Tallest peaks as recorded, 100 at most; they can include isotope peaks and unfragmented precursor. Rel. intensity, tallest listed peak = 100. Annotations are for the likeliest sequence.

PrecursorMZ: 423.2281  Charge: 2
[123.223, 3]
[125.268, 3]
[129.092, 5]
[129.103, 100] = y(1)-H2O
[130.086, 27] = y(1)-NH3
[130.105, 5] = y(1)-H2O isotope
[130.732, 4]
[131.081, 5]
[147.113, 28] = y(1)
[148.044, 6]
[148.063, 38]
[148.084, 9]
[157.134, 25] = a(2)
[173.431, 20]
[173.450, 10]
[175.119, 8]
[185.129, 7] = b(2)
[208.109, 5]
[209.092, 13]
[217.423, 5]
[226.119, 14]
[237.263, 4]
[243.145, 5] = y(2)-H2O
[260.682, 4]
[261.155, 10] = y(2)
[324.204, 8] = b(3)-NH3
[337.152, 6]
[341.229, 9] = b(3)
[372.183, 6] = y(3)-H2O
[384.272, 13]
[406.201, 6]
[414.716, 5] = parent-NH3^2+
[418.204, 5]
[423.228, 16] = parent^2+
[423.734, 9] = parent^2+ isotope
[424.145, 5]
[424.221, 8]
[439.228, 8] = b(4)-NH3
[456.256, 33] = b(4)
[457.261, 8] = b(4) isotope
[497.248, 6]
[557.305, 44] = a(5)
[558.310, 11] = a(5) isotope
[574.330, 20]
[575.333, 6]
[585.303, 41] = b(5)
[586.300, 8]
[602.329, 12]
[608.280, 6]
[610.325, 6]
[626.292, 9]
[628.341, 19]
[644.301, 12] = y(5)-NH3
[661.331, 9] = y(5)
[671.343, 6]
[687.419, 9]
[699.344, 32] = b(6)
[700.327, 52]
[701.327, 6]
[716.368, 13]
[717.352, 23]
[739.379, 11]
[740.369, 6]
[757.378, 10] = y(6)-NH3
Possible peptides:
1) ALRDENK, 98%
Modified residues: none
Molecular formula: C34H60N12O13
Monoisotopic mass: 844.4403 Da
Precursor error: +1.6 ppm
Bond coverage: 5 of 6
Protein match: Protein chibby homolog 2 (Cby2, Q32MG2)
Taxon: Mus musculus
Neutral mass: 844.442 Da
Order not fixed by the main ion series: A1-L2

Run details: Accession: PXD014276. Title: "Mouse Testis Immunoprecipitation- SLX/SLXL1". Species: Mus musculus. Sample conditions: material: testis lysate; treatment: SLX/SLXL1 antibody immunoprecipitation. Digested with trypsin. Peptides were fragmented with HCD.